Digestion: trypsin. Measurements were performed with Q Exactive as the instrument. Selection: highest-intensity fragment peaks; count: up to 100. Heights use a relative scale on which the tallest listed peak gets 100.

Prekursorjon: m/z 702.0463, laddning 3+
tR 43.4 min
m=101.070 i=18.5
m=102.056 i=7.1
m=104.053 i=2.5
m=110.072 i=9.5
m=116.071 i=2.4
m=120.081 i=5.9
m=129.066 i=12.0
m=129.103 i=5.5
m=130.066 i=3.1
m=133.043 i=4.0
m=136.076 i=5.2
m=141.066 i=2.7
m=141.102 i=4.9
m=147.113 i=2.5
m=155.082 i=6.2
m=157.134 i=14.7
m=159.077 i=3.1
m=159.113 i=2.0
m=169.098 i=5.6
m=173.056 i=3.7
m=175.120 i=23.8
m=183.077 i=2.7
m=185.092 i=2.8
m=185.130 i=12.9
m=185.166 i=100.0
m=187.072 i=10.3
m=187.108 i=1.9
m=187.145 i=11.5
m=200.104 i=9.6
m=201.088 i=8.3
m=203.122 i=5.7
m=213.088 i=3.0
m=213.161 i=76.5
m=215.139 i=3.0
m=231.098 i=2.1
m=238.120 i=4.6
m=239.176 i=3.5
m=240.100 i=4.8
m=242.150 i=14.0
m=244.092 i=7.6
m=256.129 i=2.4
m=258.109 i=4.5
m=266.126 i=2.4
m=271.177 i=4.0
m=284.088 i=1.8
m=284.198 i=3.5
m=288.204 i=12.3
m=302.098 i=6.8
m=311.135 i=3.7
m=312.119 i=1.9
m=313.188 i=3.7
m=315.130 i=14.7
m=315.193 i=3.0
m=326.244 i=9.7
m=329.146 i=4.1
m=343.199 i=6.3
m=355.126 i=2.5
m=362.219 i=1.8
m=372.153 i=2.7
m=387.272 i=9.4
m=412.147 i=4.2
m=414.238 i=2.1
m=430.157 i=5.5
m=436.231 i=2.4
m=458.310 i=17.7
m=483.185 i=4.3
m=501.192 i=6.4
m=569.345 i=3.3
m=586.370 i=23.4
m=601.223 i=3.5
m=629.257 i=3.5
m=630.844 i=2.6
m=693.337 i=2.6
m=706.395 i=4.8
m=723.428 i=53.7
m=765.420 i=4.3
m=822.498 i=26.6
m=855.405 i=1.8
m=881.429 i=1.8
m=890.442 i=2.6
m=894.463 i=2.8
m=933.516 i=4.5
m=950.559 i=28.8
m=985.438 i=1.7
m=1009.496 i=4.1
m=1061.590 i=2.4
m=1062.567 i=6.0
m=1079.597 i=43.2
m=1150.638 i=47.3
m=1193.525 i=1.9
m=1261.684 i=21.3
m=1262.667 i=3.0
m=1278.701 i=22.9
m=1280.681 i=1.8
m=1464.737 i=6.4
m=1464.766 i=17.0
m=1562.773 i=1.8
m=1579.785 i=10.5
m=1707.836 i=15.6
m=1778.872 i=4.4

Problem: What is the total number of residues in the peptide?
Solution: It contains 20 residues.

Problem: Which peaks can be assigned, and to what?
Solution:
- y1 +R, 175.120
- y2 +L, 288.204
- y3 +V, 387.272
- y4 +A, 458.310
- y5 +Q, 586.370
- y6 +H, 723.428
- y6++, 362.219
- y7 +V, 822.498
- y8 +Q, 950.559
- y9 +E, 1079.597
- y10 +A, 1150.638
- y11 +Q, 1278.701
- y13 +GE, 1464.766
- y14 +D, 1579.785
- y16 +GA, 1707.836
- y17 +A, 1778.872
- b2 +LV, 213.161
- b3 +I, 326.244
- y2-NH3, 271.177
- y5-NH3, 569.345
- y6-NH3, 706.395
- y9-H2O, 1061.590
- y9-NH3, 1062.567
- y11-H2O++, 630.844
- y14-NH3, 1562.773
- y17-NH3++, 881.429
- a2, 185.166
- int(AG), 129.066
- int(IA-CO), 157.134
- int(AD-CO), 159.077
- int(DG), 173.056
- int(AE-H2O), 183.077
- int(IA), 185.130
- int(AD), 187.072
- int(QA), 200.104
- int(AE), 201.088
- int(EQ-H2O), 240.100
- int(IAG), 242.150
- int(GAD), 244.092
- int(EQ), 258.109
- int(HQ), 266.126
- int(DGE-H2O), 284.088
- int(VIA), 284.198
- int(DGE), 302.098
- int(EQA-H2O), 311.135
- int(IAGA), 313.188
- int(GEQ), 315.130
- int(EQA), 329.146
- int(DGEQ), 430.157
- int(VHQA), 436.231
- Imm-Q, 101.070
- Imm-E, 102.056
- Imm-H, 110.072

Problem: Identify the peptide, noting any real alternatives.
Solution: LVIAGADGEQAEQVHQAVLR
Chance of being right: 0.99

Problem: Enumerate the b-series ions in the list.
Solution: b2 and b3.

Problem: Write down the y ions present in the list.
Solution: y1, y2, y3, y4, y5, y6, y7, y8, y9, y10, y11, y13, y14, y16 and y17.

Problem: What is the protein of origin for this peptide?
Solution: Glycosyl transferase family 1 domain-containing protein (HMPREF9195_00455, A0AA87TFP4, Treponema medium), residues 228 to 247.

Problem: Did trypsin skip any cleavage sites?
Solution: Zero missed sites.